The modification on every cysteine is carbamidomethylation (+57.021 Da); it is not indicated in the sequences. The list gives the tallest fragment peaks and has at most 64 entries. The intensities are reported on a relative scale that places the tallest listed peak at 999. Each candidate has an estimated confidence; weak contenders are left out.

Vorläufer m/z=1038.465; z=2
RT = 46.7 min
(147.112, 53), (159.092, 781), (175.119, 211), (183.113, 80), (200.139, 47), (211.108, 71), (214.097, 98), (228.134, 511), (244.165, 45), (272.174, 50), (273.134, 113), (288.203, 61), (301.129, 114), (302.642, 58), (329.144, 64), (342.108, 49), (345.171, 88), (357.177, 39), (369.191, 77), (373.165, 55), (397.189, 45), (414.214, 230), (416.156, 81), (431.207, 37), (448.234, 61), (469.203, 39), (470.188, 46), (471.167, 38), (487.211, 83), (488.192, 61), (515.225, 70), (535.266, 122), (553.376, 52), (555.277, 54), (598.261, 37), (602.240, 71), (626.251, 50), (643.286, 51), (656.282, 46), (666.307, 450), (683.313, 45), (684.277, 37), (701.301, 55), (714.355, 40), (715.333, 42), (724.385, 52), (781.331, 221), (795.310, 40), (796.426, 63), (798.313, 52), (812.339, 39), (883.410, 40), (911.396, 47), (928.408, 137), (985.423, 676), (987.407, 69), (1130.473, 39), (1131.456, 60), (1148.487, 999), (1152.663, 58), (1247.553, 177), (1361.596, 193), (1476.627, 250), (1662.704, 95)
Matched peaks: y1 +R 175.12 | y2 +I 288.20 | y3 +C 448.23 | y4 +S 535.27 | y5 +M 666.31 | y6 +D 781.33 | y7 +F 928.41 | y8 +G 985.42 | y9 +Y 1148.49 | y10 +V 1247.55 | y11 +N 1361.60 | y12 +D 1476.63 | y13 +W 1662.70 | b2 +IN 228.13 | b3 +W 414.21 | y3-17 431.21 | y9-18 1130.47 | y9-17 1131.46 | b2-17 211.11 | b3-17 397.19 | b6-17 812.34 | a2 200.14 | internal NW-28 273.13 | internal NW 301.13 | internal DNV 329.14 | internal WW-28 345.17 | internal WW 373.17 | internal WDN 416.16 | internal NWW 487.21 | internal WWD 488.19 | internal WDNV 515.23 | internal NWWD 602.24 | imm. W 159.09
Peptide: INWWDNVYGFDMSCIR (90%)
Modifications: only the fixed ones
Bonds covered: 14 of 15
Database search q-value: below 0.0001
Organism: Echinococcus multilocularis
Stretches of unproven order: I1-N2

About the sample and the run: Sample origin: Echinococcus multilocularis. Sample details: material: metacestode vesicle tissue; method: nanoLC C18, Q Exactive, data-dependent label-free. The digestion used trypsin. The fragments were produced by HCD.